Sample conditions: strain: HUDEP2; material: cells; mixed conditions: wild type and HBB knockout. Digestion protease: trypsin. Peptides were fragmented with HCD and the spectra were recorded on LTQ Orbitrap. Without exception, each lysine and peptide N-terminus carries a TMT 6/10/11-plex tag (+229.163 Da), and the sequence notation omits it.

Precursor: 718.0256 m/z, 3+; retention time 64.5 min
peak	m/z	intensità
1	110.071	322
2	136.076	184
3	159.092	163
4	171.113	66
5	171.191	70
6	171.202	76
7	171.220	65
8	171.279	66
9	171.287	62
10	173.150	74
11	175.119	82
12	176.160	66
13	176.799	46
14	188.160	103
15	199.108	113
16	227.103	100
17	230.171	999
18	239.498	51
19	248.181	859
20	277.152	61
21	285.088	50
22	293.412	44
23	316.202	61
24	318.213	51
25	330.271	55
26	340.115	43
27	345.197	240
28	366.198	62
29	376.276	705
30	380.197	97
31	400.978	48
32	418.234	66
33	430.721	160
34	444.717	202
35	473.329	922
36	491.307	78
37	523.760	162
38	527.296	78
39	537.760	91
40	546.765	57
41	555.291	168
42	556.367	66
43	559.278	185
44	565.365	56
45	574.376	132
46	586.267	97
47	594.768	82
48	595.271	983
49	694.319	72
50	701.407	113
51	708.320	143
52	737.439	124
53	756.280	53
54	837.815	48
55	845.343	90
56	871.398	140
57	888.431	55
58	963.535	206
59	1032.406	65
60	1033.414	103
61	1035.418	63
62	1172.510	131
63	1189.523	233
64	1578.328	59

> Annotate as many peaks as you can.
376.276  y1
473.329  y2
574.376  y3
737.439  y4
963.535  y6
345.197  b1
380.197  b4^2
888.431  b5
444.717  b5^2
537.760  b6^2
1189.523  b7
595.271  b7^2
708.320  b9^2
556.367  y3-18
871.398  b5-17
1172.510  b7-17
586.267  b7-18^2
171.113  internal TP-28
199.108  internal TP
227.103  internal PE
136.076  immonium Y
159.092  immonium W
230.171  intact tag

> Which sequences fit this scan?
N[Deamidated]REEEWDPEYTPK
Conf.: confident

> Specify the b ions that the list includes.
b1, b4, b5, b6, b7 and b9.